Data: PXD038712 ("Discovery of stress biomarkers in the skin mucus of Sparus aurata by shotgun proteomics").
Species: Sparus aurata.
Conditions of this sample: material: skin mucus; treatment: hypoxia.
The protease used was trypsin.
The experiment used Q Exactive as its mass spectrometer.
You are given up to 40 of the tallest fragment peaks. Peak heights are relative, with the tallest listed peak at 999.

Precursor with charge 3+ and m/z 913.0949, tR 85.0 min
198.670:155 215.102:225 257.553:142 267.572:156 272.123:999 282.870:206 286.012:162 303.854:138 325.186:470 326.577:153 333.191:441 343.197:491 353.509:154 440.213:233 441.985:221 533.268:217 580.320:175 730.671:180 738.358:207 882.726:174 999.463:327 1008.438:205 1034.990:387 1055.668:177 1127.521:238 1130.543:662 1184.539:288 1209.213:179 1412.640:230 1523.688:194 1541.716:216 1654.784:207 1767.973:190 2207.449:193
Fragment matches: 272.123 = b3, 1130.543 = y10, 333.191 = y2, 215.102 = b2, 533.268 = y4
Best hit: VDGVNGQADDLIESGHPENASVAEWK, probability 0.60
Neutral mass: 2736.263 Da